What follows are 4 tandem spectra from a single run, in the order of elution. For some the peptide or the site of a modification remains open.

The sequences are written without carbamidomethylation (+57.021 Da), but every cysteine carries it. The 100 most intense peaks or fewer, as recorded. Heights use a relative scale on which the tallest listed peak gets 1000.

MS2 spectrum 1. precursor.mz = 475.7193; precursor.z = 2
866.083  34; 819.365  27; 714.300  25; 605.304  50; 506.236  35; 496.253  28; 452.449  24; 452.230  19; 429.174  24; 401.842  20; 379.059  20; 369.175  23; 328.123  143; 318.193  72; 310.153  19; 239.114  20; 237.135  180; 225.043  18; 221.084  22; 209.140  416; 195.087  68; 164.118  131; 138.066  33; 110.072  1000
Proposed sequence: HVVDATHGD
How sure: tentative
Other contenders: none close
Ions assigned:
328.123: y3
429.174: y4
714.300: y7
237.135: b2
318.193: b3-18
605.304: b6-18
209.140: a2
195.087: int(HG)
239.114: int(TH)
310.153: int(ATH)
110.072: Imm-H

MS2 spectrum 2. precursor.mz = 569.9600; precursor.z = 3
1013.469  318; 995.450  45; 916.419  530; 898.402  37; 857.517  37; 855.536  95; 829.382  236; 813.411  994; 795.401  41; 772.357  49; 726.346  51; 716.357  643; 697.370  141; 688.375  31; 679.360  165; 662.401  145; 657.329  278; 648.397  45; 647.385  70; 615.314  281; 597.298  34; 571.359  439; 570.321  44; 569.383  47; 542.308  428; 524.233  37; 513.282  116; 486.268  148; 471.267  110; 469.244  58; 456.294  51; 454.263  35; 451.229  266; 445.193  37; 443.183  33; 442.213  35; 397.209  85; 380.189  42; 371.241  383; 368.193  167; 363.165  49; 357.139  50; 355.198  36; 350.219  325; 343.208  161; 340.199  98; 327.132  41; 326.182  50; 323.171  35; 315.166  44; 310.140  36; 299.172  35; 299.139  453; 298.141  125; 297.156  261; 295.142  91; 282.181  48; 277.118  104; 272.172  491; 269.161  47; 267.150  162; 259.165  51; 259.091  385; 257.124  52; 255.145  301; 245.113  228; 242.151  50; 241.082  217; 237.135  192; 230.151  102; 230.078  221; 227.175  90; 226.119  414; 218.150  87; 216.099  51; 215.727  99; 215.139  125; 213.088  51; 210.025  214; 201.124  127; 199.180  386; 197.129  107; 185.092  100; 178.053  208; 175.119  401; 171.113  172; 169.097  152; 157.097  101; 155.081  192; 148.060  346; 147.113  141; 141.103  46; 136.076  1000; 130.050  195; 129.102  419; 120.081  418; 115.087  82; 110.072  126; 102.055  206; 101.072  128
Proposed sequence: ILPGAAATPSGDDAQAPR
How sure: firm
Other contenders: none close
Mods: none; Error: -0.3 ppm; Taxon: Mus musculus
Ions assigned:
175.119: y1
272.172: y2
343.208: y3
471.267: y4
542.308: y5
657.329: y6
772.357: y7
829.382: y8
916.419: y9
1013.469: y10
227.175: b2
255.145: y2-17
326.182: y3-17
898.402: y9-18
995.450: y10-18
199.180: a2
226.119: int(PGA)
297.156: int(QAP)
315.166: int(AAAT)
357.139: int(PSGD)
368.193: int(AQAP)
469.244: int(PGAAAT)
101.072: Imm-Q

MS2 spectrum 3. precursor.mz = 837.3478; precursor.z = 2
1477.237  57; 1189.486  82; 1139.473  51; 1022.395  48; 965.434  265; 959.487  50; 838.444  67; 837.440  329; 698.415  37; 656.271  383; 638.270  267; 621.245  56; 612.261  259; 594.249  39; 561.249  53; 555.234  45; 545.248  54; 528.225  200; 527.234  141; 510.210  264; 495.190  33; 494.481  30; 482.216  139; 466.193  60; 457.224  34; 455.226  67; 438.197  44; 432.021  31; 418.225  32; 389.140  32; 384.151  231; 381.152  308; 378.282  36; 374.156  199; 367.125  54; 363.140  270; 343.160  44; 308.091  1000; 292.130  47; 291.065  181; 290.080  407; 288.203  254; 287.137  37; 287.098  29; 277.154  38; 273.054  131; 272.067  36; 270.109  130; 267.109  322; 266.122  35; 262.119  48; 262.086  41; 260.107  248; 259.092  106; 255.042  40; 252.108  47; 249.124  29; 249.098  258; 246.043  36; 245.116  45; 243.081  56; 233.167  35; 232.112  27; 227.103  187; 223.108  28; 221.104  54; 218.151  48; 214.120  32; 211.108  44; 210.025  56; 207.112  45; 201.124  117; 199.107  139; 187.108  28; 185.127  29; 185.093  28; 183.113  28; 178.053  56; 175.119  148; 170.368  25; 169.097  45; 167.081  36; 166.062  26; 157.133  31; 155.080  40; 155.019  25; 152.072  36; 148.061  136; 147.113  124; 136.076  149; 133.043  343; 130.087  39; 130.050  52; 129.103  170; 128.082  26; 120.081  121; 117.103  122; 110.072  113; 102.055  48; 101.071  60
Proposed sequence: EHNFQPGDNVEVCE
How sure: good
Other contenders: none close
Mods: only the fixed ones; Error: +1.4 ppm; Taxon: Mus musculus
Ions assigned:
148.061: y1
308.091: y2
267.109: b2
381.152: b3
528.225: b4
656.271: b5
130.050: y1-18
290.080: y2-18
249.098: b2-18
363.140: b3-18
510.210: b4-18
638.270: b5-18
1022.395: b9-17
102.055: a1
270.109: int(PGD)
287.098: int(GDN)
343.160: int(NVE)
384.151: int(PGDN)
527.234: int(HNFQ)
612.261: int(PGDNVE)
101.071: Imm-Q
110.072: Imm-H
120.081: Imm-F
133.043: Imm-C(cam)

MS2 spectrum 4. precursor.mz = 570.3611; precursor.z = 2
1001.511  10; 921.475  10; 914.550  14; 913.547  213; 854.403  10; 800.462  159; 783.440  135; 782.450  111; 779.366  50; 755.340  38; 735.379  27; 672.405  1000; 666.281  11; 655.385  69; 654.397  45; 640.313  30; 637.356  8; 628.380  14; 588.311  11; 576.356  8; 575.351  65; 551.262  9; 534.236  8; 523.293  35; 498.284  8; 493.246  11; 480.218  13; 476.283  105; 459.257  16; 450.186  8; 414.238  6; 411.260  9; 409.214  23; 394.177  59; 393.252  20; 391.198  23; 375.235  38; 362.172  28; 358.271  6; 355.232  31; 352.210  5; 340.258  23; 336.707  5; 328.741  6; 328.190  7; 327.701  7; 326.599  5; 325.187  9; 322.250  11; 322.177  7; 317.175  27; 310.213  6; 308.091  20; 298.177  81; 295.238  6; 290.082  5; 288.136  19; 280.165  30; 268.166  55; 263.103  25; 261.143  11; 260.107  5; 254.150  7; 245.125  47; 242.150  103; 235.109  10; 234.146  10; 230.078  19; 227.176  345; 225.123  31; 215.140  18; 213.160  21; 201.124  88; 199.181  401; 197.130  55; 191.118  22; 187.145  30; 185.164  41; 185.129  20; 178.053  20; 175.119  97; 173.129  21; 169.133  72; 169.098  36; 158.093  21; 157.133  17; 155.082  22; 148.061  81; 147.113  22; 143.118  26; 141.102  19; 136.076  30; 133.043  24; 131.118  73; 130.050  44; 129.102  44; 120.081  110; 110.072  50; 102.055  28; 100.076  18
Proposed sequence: LLLQPVTISR
How sure: firm
Other contenders: none close
Mods: none; Error: +0.2 ppm; Taxon: Mus musculus
Ions assigned:
175.119: y1
375.235: y3
476.283: y4
575.351: y5
672.405: y6
336.707: y6^2
800.462: y7
913.547: y8
227.176: b2
340.258: b3
158.093: y1-17
245.125: y2-17
459.257: y4-17
654.397: y6-18
327.701: y6-18^2
328.190: y6-17^2
782.450: y7-18
783.440: y7-17
322.250: b3-18
199.181: a2
169.133: int(PV-28)
173.129: int(VT-28)
187.145: int(TI-28)
197.130: int(PV)
201.124: int(VT)
215.140: int(TI)
242.150: int(LQ)
280.165: int(PVT-18)
298.177: int(PVT)
325.187: int(QPV)
355.232: int(LLQ)
411.260: int(PVTI)
576.356: y5 isotope
914.550: y8 isotope

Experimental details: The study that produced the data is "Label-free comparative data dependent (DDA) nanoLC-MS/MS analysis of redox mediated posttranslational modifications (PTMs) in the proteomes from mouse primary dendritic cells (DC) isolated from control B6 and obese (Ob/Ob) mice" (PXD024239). The sample under study is from Mus musculus. Protease: trypsin. For these measurements the instrument was Q Exactive HF.